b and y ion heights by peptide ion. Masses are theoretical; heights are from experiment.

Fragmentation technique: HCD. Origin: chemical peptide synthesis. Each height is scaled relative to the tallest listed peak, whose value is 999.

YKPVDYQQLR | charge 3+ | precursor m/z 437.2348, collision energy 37
{175.119, 803} [y1] {195.113, 8} [b3 2+]
{272.664, 6} [y4 2+] {288.203, 424} [y2]
{292.166, 237} [b2] {302.160, 47} [b5 2+]
{383.692, 8} [b6 2+] {389.218, 8} [b3]
{416.262, 999} [y3] {488.287, 25} [b4]
{509.769, 13} [y8 2+] {544.320, 532} [y4]
{603.314, 151} [b5] {707.383, 222} [y5]
{766.377, 8} [b6] {822.410, 173} [y6]
{921.479, 70} [y7] {1018.532, 33} [y8]

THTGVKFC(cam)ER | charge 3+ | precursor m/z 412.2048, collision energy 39
{175.119, 363} [y1] {239.114, 607} [b2]
{304.162, 128} [y2] {340.162, 70} [b3]
{370.181, 161} [y5 2+] {397.183, 57} [b4]
{448.226, 34} [y7 2+] {464.192, 620} [y3]
{496.251, 17} [b5] {498.750, 60} [y8 2+]
{611.261, 999} [y4] {739.356, 332} [y5]
{838.424, 47} [y6] {895.445, 45} [y7]

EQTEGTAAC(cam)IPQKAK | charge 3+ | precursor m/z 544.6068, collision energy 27
{147.113, 169} [y1] {218.150, 34} [y2]
{258.108, 126} [b2] {286.182, 71} [y5 2+]
{359.156, 47} [b3] {458.258, 122} [y8 2+]
{493.776, 160} [y9 2+] {571.356, 442} [y5]
{572.811, 974} [y11 2+] {637.332, 483} [y12 2+]
{684.440, 75} [y6] {687.856, 999} [y13 2+]
{844.471, 66} [y7]

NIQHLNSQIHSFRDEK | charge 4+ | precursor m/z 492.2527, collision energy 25
{147.113, 67} [y1] {228.134, 239} [b2]
{276.155, 248} [y2] {344.514, 23} [y8 3+]
{416.211, 30} [y10 3+] {454.225, 20} [y11 3+]
{459.725, 237} [y7 2+] {473.909, 24} [b12 3+]
{491.920, 346} [y12 3+] {493.252, 92} [b4]
{516.267, 187} [y8 2+] {537.606, 443} [y13 3+]
{564.285, 302} [b14 3+] {580.292, 999} [y14 3+]
{580.296, 999} [y9 2+] {607.299, 60} [b15 3+]
{617.987, 561} [y15 3+] {623.812, 237} [y10 2+]
{680.834, 235} [y11 2+] {737.376, 252} [y12 2+]
{781.384, 85} [y6] {805.905, 113} [y13 2+]

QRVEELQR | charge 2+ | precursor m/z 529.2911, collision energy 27
{175.119, 999} [y1] {285.167, 250} [b2]
{303.178, 111} [y2] {321.664, 62} [b5 2+]
{378.206, 86} [b6 2+] {384.235, 70} [b3]
{416.262, 903} [y3] {442.235, 104} [b7 2+]
{465.262, 73} [y7 2+] {513.278, 500} [b4]
{545.304, 688} [y4] {642.321, 889} [b5]
{674.347, 235} [y5] {755.405, 367} [b6]
{773.415, 632} [y6] {883.463, 773} [b7]

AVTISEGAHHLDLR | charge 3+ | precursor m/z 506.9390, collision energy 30
{171.113, 333} [b2] {175.119, 125} [y1]
{272.160, 137} [b3] {288.203, 705} [y2]
{327.190, 17} [y5 2+] {395.720, 57} [y6 2+]
{403.230, 36} [y3] {459.749, 119} [y8 2+]
{516.314, 56} [y4] {524.270, 64} [y9 2+]
{567.786, 919} [y10 2+] {624.328, 308} [y11 2+]
{653.373, 98} [y5] {658.341, 52} [b7]
{674.852, 999} [y12 2+] {724.386, 30} [y13 2+]
{790.432, 78} [y6] {866.437, 29} [b9]
{918.490, 44} [y8] {1134.565, 106} [y10]

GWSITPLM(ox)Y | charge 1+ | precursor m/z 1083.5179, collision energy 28
{182.081, 1} [y1] {244.108, 20} [b2]
{329.117, 232} [y2] {331.140, 36} [b3]
{442.201, 50} [y3] {444.224, 11} [b4]
{539.253, 999} [y4] {545.272, 66} [b5]
{640.301, 235} [y5] {642.325, 11} [b6]
{753.385, 10} [y6] {755.409, 20} [b7]
{840.417, 11} [y7] {902.444, 17} [b8]